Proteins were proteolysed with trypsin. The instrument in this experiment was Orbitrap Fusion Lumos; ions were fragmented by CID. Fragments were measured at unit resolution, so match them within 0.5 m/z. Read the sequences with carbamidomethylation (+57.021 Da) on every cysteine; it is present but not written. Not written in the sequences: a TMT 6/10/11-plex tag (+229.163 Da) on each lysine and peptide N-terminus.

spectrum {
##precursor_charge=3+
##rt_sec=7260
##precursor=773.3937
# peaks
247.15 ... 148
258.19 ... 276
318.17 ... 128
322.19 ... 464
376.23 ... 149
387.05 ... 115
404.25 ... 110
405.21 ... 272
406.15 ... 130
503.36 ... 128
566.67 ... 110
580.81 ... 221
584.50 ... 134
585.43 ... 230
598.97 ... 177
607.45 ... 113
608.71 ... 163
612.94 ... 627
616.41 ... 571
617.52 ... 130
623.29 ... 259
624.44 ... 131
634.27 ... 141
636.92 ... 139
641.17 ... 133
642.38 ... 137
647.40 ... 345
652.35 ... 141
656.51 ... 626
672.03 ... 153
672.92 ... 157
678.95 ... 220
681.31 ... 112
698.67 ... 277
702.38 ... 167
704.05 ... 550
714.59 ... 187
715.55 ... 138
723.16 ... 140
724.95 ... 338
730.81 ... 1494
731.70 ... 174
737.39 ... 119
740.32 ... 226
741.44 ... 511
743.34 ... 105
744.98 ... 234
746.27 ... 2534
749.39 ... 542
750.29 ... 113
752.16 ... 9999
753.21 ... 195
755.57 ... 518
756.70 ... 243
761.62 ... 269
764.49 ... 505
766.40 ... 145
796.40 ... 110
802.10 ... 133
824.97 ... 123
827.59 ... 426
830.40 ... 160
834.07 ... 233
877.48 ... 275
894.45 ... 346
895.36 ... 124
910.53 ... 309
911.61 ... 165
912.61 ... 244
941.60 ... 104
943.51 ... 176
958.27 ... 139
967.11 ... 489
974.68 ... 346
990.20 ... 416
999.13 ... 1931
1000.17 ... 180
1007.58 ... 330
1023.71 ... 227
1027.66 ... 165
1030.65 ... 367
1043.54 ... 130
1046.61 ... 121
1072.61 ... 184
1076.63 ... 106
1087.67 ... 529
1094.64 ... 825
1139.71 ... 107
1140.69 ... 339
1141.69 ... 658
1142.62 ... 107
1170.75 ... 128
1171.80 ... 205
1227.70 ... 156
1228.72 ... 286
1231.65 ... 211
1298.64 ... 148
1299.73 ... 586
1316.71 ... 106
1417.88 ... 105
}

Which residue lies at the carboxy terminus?
Residue: arginine (R).

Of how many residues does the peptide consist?
17 amino acid residues.

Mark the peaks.
322.19,y2
894.45,y7
1007.58,y8
1094.64,y9
1231.65,y10
746.27,y12++
585.43,b3
698.67,b4
827.59,b5
974.68,b6
1087.67,b7
612.94,b8++
656.51,b9++
834.07,b12++
999.13,b15++
749.39,y6-NH3
704.05,b10-H2O++
990.20,b15-H2O++
750.29,y6-NH3 isotope
895.36,y7 isotope

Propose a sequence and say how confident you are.
EILLEM(ox)IHSIQNSQDM(ox)R
Match confidence: confident